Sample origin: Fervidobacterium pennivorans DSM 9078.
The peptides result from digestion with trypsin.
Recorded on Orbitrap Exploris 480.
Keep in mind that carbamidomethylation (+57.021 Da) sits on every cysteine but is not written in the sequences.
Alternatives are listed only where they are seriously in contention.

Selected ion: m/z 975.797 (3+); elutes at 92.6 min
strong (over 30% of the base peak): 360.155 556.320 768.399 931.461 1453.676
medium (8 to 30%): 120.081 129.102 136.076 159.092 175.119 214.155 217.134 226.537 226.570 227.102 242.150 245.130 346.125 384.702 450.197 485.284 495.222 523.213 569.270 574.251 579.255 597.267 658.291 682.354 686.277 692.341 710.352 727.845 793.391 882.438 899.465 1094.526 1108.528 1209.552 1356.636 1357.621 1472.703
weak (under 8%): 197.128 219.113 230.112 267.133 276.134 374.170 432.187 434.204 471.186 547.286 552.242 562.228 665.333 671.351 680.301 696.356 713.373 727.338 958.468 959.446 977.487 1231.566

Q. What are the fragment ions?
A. 175.119 y1 +R, 485.284 y4 +PNV, 556.320 y5 +A, 671.351 y6 +D, 768.399 y7 +P, 384.702 y7^2, 931.461 y8 +Y, 1094.526 y9 +Y, 1209.552 y10 +D, 1356.636 y11 +F, 1453.676 y12 +P, 727.338 y12^2, 242.150 b2 +QI, 713.373 b6, 899.465 b7 +W, 1472.703 b12, 696.356 b6-NH3, 882.438 b7-NH3, 1108.528 b9-NH3, 727.845 b12-H2O^2, 214.155 a2, 217.134 int PF-CO, 219.113 int FA, 227.102 int PE, 245.130 int PF, 360.155 int PFD, 374.170 int PEF, 495.222 int PDAPN, 574.251 int PEFAE, 686.277 int PFDYY, 120.081 immonium F, 136.076 immonium Y, 159.092 immonium W

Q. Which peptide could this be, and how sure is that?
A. QIIDKDWPEFAEPFDYYPDAPNVR [99%]